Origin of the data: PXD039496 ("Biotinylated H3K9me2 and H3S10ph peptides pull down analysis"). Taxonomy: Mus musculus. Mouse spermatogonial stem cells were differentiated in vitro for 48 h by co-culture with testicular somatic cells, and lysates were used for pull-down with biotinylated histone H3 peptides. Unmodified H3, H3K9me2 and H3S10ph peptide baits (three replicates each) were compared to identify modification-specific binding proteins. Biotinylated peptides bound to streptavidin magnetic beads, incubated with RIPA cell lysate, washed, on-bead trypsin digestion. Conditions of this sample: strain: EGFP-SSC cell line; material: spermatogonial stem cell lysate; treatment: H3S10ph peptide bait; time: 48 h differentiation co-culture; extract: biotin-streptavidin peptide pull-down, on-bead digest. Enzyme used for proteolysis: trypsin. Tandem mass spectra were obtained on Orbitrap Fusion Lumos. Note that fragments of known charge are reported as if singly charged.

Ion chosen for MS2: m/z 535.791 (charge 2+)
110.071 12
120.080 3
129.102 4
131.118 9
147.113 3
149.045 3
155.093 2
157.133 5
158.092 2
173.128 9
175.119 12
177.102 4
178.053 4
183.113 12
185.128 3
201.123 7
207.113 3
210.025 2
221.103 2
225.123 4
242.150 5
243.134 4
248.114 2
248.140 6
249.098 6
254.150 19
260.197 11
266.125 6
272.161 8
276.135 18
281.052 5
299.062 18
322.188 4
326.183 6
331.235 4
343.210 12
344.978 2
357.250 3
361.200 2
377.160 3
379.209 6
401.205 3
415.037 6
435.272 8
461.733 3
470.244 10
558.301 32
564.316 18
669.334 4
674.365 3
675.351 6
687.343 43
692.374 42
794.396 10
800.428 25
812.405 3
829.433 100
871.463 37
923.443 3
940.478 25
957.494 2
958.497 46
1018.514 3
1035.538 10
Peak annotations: {"y6": 829.433, "y5": 692.374, "y4": 564.316, "y1": 175.119, "Imm-H": 110.071, "y7-H2O++": 470.244, "y3": 435.272, "y5-NH3": 675.351, "b3": 379.209, "b2": 242.150, "y2": 322.188, "b2-NH3": 225.123, "y6-NH3": 812.405, "y5-H2O": 674.365, "Imm-F": 120.080, "b3-H2O": 361.200, "y1-NH3": 158.092, "y7": 957.494}
First choice: LQHQELFR
Confidence: 99%
Also possible: none in contention
Mods: none
Elemental formula: C48H75N15O13
Calculated monoisotopic mass: 1069.5669 Da
Backbone bonds with an ion: 7 of 7
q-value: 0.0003
Protein: Ribosome biogenesis protein NOP53 (Nop53, Q8BK35)
Residues: 369-376
Protein's organism: Mus musculus
Measured neutral mass: 1069.567 Da
Residues whose order the peaks leave open: none